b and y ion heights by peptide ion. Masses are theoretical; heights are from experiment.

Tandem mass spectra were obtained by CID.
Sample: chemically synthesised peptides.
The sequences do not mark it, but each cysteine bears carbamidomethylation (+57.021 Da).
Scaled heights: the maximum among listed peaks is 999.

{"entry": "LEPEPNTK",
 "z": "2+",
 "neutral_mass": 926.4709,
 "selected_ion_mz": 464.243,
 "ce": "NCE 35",
 "peakList": [[147.113, 1, "y(1)"], [230.132, 2, "y(4)++"], [243.134, 472, "b(2)"], [248.160, 3, "y(2)"], [340.187, 2, "b(3)"], [343.179, 999, "y(6)++"], [362.203, 1, "y(3)"], [407.701, 11, "y(7)++"], [459.256, 6, "y(4)"], [469.229, 1, "b(4)"], [566.282, 1, "b(5)"], [588.299, 4, "y(5)"], [680.325, 1, "b(6)"], [685.352, 945, "y(6)"], [781.373, 1, "b(7)"], [814.394, 2, "y(7)"]]}

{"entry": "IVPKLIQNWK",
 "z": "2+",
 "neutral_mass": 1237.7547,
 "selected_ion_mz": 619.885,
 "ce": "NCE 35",
 "peakList": [[213.160, 10, "b(2)"], [276.199, 3, "b(5)++"], [310.213, 1, "b(3)"], [333.192, 5, "y(2)"], [396.771, 1, "b(7)++"], [401.235, 1, "y(6)++"], [438.307, 1, "b(4)"], [447.235, 10, "y(3)"], [465.282, 17, "y(7)++"], [513.808, 999, "y(8)++"], [551.392, 8, "b(5)"], [563.343, 33, "y(9)++"], [575.294, 18, "y(4)"], [664.476, 5, "b(6)"], [688.378, 36, "y(5)"], [792.534, 4, "b(7)"], [801.462, 84, "y(6)"], [906.577, 4, "b(8)"], [929.557, 9, "y(7)"], [1026.609, 103, "y(8)"], [1092.656, 5, "b(9)"], [1125.678, 1, "y(9)"]]}

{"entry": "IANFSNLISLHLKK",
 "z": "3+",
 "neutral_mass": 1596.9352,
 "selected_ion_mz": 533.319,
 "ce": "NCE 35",
 "peakList": [[185.128, 55, "b(2)"], [263.179, 1, "y(4)++"], [275.208, 2, "y(2)"], [299.171, 15, "b(3)"], [319.721, 1, "y(5)++"], [363.237, 3, "y(6)++"], [388.292, 1, "y(3)"], [419.779, 10, "y(7)++"], [446.240, 10, "b(4)"], [525.351, 18, "y(4)"], [576.859, 100, "y(10)++"], [638.435, 3, "y(5)"], [647.315, 6, "b(6)"], [662.375, 4, "b(12)++"], [707.414, 999, "y(12)++"], [725.467, 18, "y(6)"], [726.422, 18, "b(13)++"], [742.933, 377, "y(13)++"], [760.399, 6, "b(7)"], [838.551, 11, "y(7)"], [873.483, 3, "b(8)"], [951.635, 2, "y(8)"], [960.515, 1, "b(9)"], [1065.678, 1, "y(9)"], [1152.710, 1, "y(10)"], [1210.658, 1, "b(11)"], [1323.742, 1, "b(12)"]]}

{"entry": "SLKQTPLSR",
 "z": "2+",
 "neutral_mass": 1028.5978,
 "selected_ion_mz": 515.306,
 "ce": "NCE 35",
 "peakList": [[175.119, 19, "y(1)"], [201.123, 24, "b(2)"], [229.142, 1, "b(4)++"], [236.648, 4, "y(4)++"], [262.151, 21, "y(2)"], [287.171, 1, "y(5)++"], [329.218, 52, "b(3)"], [351.201, 2, "y(6)++"], [375.235, 13, "y(3)"], [415.248, 999, "y(7)++"], [428.250, 1, "b(8)++"], [457.277, 231, "b(4)"], [472.288, 439, "y(4)"], [558.325, 77, "b(5)"], [573.336, 529, "y(5)"], [655.377, 6, "b(6)"], [701.394, 827, "y(6)"], [768.461, 8, "b(7)"], [829.489, 135, "y(7)"], [855.493, 13, "b(8)"]]}